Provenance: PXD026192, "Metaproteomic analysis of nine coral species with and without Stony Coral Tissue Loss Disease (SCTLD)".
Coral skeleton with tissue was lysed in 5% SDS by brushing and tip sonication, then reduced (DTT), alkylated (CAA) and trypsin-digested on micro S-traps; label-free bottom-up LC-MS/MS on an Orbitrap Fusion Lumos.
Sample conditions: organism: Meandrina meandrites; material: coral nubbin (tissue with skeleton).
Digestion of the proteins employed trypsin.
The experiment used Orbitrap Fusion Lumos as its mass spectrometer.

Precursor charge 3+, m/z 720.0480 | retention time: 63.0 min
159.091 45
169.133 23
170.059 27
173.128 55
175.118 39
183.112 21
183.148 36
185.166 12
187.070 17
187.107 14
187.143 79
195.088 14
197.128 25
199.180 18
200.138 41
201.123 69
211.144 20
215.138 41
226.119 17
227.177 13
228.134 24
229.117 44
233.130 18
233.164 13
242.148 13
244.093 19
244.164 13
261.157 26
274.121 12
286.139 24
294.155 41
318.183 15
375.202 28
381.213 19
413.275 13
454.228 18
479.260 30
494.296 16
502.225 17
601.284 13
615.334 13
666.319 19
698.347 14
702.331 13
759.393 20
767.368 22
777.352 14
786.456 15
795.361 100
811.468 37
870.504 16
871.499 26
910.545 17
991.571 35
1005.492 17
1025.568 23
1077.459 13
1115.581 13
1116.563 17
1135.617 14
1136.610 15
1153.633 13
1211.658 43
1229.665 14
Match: GHVLSDGEPIQDVGFLLFSK
Match confidence: 99%
Alternatives: none in contention
Modified residues: none | Molecular formula: C99H152N24O30 | Calculated monoisotopic mass: 2157.1106 Da | Explained intensity: 26%
Matched peaks:
* 381.213 = y3+
* 494.296 = y4+
* 811.468 = y7+
* 910.545 = y8+
* 1025.568 = y9+
* 1153.633 = y10+
* 195.088 = b2+
* 294.155 = b3+
* 666.319 = b7+
* 795.361 = b8+
* 1005.492 = b10+
* 1135.617 = y10-H2O+
* 777.352 = b8-H2O+
* 767.368 = b15-H2O++
* 318.183 = internal GFL
* 454.228 = internal PIQD
* 1136.610 = y10-H2O+ isotope